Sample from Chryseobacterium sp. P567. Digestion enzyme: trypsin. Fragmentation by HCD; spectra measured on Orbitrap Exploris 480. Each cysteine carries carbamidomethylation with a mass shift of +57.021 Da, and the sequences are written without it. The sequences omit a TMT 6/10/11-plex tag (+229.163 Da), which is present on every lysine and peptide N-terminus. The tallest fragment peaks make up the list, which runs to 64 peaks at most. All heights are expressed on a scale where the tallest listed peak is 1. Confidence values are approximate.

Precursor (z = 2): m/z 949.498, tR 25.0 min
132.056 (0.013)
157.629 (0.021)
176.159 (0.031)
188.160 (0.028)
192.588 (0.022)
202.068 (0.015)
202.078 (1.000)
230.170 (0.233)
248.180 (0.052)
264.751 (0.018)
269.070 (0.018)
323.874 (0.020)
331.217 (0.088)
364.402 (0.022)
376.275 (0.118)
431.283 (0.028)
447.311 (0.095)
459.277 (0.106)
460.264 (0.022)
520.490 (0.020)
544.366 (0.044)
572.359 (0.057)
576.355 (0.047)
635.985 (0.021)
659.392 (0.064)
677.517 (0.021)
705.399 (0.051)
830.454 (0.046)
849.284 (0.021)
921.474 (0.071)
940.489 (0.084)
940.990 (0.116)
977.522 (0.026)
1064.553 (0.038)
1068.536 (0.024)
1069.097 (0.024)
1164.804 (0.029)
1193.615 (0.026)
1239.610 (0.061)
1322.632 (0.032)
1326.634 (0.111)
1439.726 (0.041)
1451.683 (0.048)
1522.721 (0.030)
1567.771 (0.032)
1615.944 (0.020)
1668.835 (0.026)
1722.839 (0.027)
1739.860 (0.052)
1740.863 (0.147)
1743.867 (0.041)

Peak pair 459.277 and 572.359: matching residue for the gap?
The residue matching the gap of 113.082 is leucine or isoleucine (L/I), residue mass 113.084.

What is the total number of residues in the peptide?
Residue count: 13.

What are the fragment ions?
230.170	tag ion
331.217	b1
376.275	y1
431.283	a2
447.311	y2
459.277	b2
544.366	a3
572.359	b3
576.355	y3
659.392	b4
705.399	y4
830.454	b6
921.474	y6
940.489	precursor-H2O²⁺
940.990	precursor-NH3²⁺
977.522	b7
1064.553	b8
1068.536	y7
1239.610	y9
1322.632	b10
1326.634	y10
1439.726	y11
1451.683	b11
1522.721	b12
1567.771	y12

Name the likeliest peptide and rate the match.
TQISGNFSQ(deam)EEAK 0.99

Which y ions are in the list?
y1, y2, y3, y4, y6, y7, y9, y10, y11 and y12.

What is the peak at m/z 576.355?
That's y3 at m/z 576.355, in other words the last 3 residues (EAK), charge 1+.

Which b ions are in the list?
b1, b2, b3, b4, b6, b7, b8, b10, b11 and b12.

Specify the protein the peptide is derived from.
Multifunctional fusion protein (secD, A0A411DM27, Chryseobacterium indologenes), residues 415 to 427 (not unique: other genes encoding it, 2).